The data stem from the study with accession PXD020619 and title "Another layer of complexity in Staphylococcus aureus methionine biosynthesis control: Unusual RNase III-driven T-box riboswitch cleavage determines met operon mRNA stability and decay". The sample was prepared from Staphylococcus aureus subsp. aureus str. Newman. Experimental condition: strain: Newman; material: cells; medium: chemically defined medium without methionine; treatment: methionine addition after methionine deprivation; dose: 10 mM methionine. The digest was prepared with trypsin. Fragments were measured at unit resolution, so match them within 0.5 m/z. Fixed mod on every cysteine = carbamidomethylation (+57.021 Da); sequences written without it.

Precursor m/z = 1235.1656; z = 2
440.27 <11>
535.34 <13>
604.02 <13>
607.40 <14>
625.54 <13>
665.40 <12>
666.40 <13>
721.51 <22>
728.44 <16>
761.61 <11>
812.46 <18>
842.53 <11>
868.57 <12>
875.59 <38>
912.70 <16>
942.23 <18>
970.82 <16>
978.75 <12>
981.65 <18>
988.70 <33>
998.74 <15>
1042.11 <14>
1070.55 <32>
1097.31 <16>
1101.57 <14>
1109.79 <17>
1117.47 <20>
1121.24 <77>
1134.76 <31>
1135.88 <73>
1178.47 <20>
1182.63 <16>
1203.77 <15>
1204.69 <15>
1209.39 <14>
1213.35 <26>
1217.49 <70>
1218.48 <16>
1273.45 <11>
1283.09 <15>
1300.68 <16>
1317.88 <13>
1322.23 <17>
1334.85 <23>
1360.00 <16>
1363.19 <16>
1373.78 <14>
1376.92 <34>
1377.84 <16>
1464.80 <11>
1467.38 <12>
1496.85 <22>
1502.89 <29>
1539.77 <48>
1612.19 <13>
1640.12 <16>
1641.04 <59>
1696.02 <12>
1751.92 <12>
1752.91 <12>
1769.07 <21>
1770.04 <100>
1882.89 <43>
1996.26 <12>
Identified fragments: {"625.54": "y5", "761.61": "y6", "875.59": "y7", "988.70": "y8", "1135.88": "y9", "1376.92": "y11", "1539.77": "y12", "1641.04": "y13", "1770.04": "y14", "942.23": "y15 2+", "1996.26": "y16", "998.74": "y16 2+", "1042.11": "y17 2+", "1070.55": "y18 2+", "1121.24": "y19 2+", "1178.47": "y20 2+", "1334.85": "b12", "607.40": "y5-H2O", "812.46": "b8-NH3", "1464.80": "b13-NH3", "1377.84": "y11 isotope"}
Candidate sequences: {"NNTGSLIETYQIFLNK[Label:13C(6)15N(2)]LEDLK[Label:13C(6)15N(2)]": "very strong, 99%"}
Precursor error: +1.3 ppm
Cleavages seen: 15 of 20
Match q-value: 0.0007
Protein: Phosphoribosylaminoimidazole-succinocarboxamide synthase (purC, A6QFS5)
Protein positions: 214-234
Precursor neutral mass: 2468.317 Da
Order not shown by the fragments: Q11-I12, L17-K21